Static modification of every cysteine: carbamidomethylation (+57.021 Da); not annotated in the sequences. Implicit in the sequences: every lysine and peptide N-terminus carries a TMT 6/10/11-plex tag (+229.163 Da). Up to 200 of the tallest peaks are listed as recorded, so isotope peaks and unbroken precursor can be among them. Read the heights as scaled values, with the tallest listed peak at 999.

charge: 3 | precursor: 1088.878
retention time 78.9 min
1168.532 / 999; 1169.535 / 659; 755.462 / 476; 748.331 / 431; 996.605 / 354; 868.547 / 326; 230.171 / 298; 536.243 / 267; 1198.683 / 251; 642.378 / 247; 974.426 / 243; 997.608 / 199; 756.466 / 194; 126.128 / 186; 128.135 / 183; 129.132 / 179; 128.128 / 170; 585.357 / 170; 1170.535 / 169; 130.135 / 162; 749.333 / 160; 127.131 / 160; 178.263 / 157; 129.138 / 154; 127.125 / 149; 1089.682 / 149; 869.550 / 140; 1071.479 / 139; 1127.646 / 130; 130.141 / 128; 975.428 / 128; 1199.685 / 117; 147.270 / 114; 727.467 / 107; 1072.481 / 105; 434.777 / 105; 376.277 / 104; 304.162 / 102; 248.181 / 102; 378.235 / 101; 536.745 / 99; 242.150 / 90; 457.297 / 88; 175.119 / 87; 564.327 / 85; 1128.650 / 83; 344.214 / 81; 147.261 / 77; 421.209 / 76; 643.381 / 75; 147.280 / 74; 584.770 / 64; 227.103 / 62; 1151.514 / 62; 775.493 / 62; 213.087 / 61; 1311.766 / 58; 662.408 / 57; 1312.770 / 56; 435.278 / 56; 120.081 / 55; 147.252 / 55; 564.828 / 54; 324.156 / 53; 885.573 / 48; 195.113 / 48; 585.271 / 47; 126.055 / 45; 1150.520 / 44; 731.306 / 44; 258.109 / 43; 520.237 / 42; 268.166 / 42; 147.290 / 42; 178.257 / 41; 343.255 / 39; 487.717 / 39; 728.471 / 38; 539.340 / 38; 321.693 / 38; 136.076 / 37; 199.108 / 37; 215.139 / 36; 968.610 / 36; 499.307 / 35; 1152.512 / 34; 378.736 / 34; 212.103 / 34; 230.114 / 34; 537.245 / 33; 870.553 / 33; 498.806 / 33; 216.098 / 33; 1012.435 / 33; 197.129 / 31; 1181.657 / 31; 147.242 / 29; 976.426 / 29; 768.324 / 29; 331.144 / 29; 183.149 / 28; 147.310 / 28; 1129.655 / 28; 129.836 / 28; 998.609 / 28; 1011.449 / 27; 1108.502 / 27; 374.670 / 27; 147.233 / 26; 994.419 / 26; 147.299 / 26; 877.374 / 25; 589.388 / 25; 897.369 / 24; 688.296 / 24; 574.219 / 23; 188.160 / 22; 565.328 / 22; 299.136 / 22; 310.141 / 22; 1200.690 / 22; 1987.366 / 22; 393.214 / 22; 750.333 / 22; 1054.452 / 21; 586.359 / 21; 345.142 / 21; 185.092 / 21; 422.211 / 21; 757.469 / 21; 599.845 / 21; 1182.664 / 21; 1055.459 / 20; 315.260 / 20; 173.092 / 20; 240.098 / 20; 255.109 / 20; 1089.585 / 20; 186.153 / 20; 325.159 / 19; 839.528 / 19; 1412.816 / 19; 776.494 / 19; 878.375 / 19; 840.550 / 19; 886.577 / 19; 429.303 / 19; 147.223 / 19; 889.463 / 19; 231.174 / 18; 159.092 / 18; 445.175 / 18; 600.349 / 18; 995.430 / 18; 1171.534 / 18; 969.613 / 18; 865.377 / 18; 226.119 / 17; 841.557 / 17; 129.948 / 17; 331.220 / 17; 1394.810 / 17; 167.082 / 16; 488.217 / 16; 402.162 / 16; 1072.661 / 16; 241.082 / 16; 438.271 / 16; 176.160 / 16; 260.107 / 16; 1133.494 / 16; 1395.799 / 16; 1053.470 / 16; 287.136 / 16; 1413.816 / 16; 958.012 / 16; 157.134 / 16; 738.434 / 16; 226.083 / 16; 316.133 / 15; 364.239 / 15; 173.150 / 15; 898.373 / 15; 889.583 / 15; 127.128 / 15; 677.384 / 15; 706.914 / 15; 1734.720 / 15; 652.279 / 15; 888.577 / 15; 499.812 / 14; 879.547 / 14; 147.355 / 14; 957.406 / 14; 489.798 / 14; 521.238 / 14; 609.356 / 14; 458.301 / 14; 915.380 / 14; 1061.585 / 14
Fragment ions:
175.119 → y1 +R
304.162 → y2 +E
520.237 → y4 +SE
748.331 → y6 +PM
374.670 → y6^2
877.374 → y7 +E
974.426 → y8 +P
487.717 → y8^2
1071.479 → y9 +P
536.243 → y9^2
1168.532 → y10 +P
584.770 → y10^2
344.214 → b1 +N
457.297 → b2 +L
585.357 → b3 +Q
642.378 → b4 +G
755.462 → b5 +L
868.547 → b6 +L
996.605 → b7 +Q
1127.646 → b8 +M
1198.683 → b9 +A
1311.766 → b10 +I
1412.816 → b11 +T
287.136 → y2-17
731.306 → y6-17
957.406 → y8-17
1053.470 → y9-18
1054.452 → y9-17
1150.520 → y10-18
1151.514 → y10-17
738.434 → b5-17
1181.657 → b9-17
1394.810 → b11-18
429.303 → a2
727.467 → a5
840.550 → a6
968.610 → a7
173.092 → internal-TA
185.092 → internal-PD-28
195.113 → internal-PP
197.129 → internal-IT-18
199.108 → internal-EP-28
212.103 → internal-TAG-18
213.087 → internal-PD
215.139 → internal-IT
216.098 → internal-SQ
227.103 → internal-EP
230.114 → internal-TAG
240.098 → internal-QE-18
242.150 → internal-LQ
258.109 → internal-QE
260.107 → internal-QM
310.141 → internal-PDP
316.133 → internal-PMS
324.156 → internal-PPE
331.144 → internal-QMA
345.142 → internal-SQE
402.162 → internal-GSQE
421.209 → internal-PPPE
445.175 → internal-EPMS
574.219 → internal-PMSEE
230.171 → tag ion
126.128 → reporter
127.125 → reporter
127.128 → reporter
127.131 → reporter
128.128 → reporter
128.135 → reporter
129.132 → reporter
129.138 → reporter
130.135 → reporter
130.141 → reporter
231.174 → tag ion 13C
325.159 → internal-PPE 13C
422.211 → internal-PPPE 13C
458.301 → b2 13C
488.217 → y8^2 13C
521.238 → y4 13C
536.745 → y9^2 13C
537.245 → y9^2 13C2
585.271 → y10^2 13C
586.359 → b3 13C
643.381 → b4 13C
728.471 → a5 13C
749.333 → y6 13C
750.333 → y6 13C2
756.466 → b5 13C
757.469 → b5 13C2
841.557 → a6 13C
869.550 → b6 13C
870.553 → b6 13C2
878.375 → y7 13C
969.613 → a7 13C
975.428 → y8 13C
976.426 → y8 13C2
997.608 → b7 13C
998.609 → b7 13C2
1055.459 → y9-17 13C
1072.481 → y9 13C
1128.650 → b8 13C
1129.655 → b8 13C2
1152.512 → y10-17 13C
1169.535 → y10 13C
1170.535 → y10 13C2
1171.534 → y10 13C3
1182.664 → b9-17 13C
1199.685 → b9 13C
1200.690 → b9 13C2
1312.770 → b10 13C
1413.816 → b11 13C
Peptide: NLQGLLQMAITAGSQEPDPPPEPMSEER
Est. probability: 0.99
Elemental formula: C136[13C]4H227N36[15N]O48S2; Monoisotopic mass: 3263.6005 Da; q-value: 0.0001; Source protein: Hsp70-binding protein 1 (LOC113837251, A0A3L7H5B7); Organism: Cricetulus griseus; Precursor neutral mass: 3263.612 Da; Residues the ladder does not order: A12-D18, P23-M24, S25-E26

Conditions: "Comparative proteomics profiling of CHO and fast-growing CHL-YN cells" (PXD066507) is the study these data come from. Origin (species): Cricetulus griseus. Conditions of this sample: tmt channels: CHO-K1-IgG cells, CHL-YN-IgG cells, lung tissue (triplicates); fraction: 24. The protein sample was treated with trypsin for digestion. Instrument used: Orbitrap Fusion Lumos. Fragmentation used: HCD.